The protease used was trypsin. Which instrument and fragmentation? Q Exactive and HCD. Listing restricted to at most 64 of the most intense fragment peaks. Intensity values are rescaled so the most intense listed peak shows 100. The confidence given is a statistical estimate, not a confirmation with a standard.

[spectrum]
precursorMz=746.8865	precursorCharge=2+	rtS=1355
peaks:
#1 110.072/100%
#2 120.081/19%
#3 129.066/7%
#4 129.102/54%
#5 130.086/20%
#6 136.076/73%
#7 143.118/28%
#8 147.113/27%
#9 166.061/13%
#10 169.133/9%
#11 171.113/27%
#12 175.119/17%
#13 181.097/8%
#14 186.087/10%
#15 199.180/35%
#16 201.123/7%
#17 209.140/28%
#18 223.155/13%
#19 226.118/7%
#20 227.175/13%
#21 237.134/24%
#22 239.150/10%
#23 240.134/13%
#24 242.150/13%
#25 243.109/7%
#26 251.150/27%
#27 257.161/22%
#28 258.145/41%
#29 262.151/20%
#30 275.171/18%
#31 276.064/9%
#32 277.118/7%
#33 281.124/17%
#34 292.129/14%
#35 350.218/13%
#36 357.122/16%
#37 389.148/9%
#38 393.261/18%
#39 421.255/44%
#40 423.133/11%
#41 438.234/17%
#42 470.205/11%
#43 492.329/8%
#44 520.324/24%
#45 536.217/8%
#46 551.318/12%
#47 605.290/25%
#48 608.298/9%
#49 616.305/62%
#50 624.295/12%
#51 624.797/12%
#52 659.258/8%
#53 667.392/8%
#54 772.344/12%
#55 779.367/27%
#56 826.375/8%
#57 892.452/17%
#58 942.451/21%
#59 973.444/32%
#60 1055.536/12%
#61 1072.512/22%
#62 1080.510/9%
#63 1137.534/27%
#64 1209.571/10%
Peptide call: AVIHVFC[Carbamidomethyl]DLYQK
Confidence in the match: high, 99%
Modified residues: carbamidomethylation on C7
Elemental formula: C69H105N17O18S
Mass error: +2.7 ppm
Intensity explained: 66%
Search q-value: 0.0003
Neutral mass: 1491.758 Da
Order taken from the database: A1-V2, C7-D8
Peak labels: 110.07 Imm-H | 136.08 Imm-Y | 129.10 y1-H2O | 421.26 b4 | 258.15 y2-NH3 | 973.44 y7 | 143.12 a2 | 209.14 int HV-CO | 171.11 b2 | 147.11 y1 | 251.15 int IH | 605.29 y9^2 | 520.32 b5 | 237.13 int HV | 257.16 y2-H2O | 1072.51 y8 | 942.45 b8 | 130.09 y1-NH3 | 120.08 Imm-F | 275.17 y2 | 393.26 a4 | 438.23 y3 | 292.13 int YQ | 350.22 int VIH | 223.16 int IH-CO | 1055.54 b9 | 551.32 y4 | 423.13 int FC[Carbamidomethyl]D | 1209.57 y9 | 276.06 int C[Carbamidomethyl]D | 389.15 int C[Carbamidomethyl]DL | 536.22 int FC[Carbamidomethyl]DL | 667.39 b6 | 826.38 y6 | 492.33 a5